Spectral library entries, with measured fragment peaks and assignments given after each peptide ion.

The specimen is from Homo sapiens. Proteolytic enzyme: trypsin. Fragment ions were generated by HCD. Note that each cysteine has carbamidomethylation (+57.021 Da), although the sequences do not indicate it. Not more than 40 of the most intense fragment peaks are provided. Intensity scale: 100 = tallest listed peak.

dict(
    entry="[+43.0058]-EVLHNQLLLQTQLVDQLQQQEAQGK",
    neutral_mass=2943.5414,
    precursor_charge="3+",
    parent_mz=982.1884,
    productMz=[129.102, 136.076, 175.119, 204.134, 212.103, 230.113, 242.150, 257.124, 272.124, 294.181, 315.166, 325.187, 332.192, 343.162, 343.199, 403.231, 404.192, 407.266, 471.256, 532.272, 576.243, 636.307, 660.332, 666.872, 764.368, 877.453, 899.424, 916.448, 918.388, 939.501, 965.482, 990.536, 1029.535, 1103.622, 1231.687, 1255.600, 1272.611, 1342.730, 1355.686, 1371.690],
    i=[18, 15, 23, 39, 19, 41, 44, 37, 16, 19, 17, 15, 26, 19, 17, 40, 18, 18, 14, 32, 16, 18, 27, 18, 63, 81, 21, 22, 62, 100, 41, 87, 17, 60, 29, 16, 40, 19, 14, 32],
    assignment=["y1-H2O", "", "", "y2", "int QT-H2O", "int QT", "int QL", "int QQ", "b2", "", "y3-NH3", "int LQT-H2O", "y3", "int VDQ", "int LQT", "y4", "", "", "int LQTQ", "y5", "", "b5", "y6", "b11^2", "b6", "b7", "y8-NH3", "y8", "", "", "", "b8", "y9", "b9", "b10", "y11-NH3", "y11", "", "", "y12"]
)
Assignment confidence: 99%

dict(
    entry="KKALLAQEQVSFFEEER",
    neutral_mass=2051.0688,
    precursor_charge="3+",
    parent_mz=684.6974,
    productMz=[101.071, 120.081, 129.102, 136.076, 147.113, 175.119, 185.165, 187.144, 200.102, 207.112, 235.107, 244.166, 302.366, 304.161, 433.203, 441.776, 450.288, 497.290, 505.802, 541.340, 554.401, 555.334, 562.248, 606.295, 621.800, 625.440, 636.305, 673.332, 675.363, 676.349, 709.315, 753.497, 834.929, 835.434, 856.385, 882.531, 943.416, 1010.602, 1042.485, 1170.546],
    i=[10, 34, 34, 11, 9, 19, 11, 8, 13, 10, 8, 18, 11, 11, 9, 10, 10, 11, 26, 10, 11, 10, 20, 9, 12, 10, 9, 8, 9, 8, 43, 9, 10, 37, 35, 9, 100, 10, 30, 9],
    assignment=["imm Q", "imm F", "b2^2", "", "", "y1", "", "", "int AQ", "int SF-CO", "int SF", "", "", "y2", "y3", "b8^2", "", "b9-NH3^2", "b9^2", "", "b5", "b10^2", "y4", "", "", "b6", "", "", "", "", "y5", "b7", "", "", "y6", "", "y7", "b9", "y8", "y9"]
)
Assignment confidence: 99%

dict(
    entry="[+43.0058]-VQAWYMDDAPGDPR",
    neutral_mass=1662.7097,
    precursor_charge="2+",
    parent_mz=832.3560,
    productMz=[200.103, 227.102, 228.134, 258.124, 271.139, 272.171, 298.139, 299.171, 319.712, 342.177, 369.182, 386.181, 442.277, 444.311, 500.262, 528.256, 541.274, 541.359, 612.310, 638.417, 640.310, 691.320, 709.455, 727.334, 771.350, 799.878, 802.393, 823.397, 834.413, 842.360, 957.427, 973.402, 997.476, 1056.497, 1068.511, 1136.465, 1172.612, 1185.538, 1322.543, 1393.585],
    i=[3, 3, 5, 2, 31, 100, 4, 3, 2, 45, 2, 3, 3, 4, 3, 13, 18, 4, 9, 14, 3, 4, 2, 4, 4, 2, 2, 2, 4, 6, 4, 12, 3, 3, 2, 16, 3, 6, 7, 4],
    assignment=["int QA", "", "", "int AW", "b2", "y2", "", "", "", "b3", "", "int QAW", "", "", "a4", "b4", "y5", "", "y6", "", "", "b5", "", "y7", "", "", "", "", "", "y8", "", "y9", "", "", "", "y10", "", "", "y11", "y12"]
)
Assignment confidence: 99%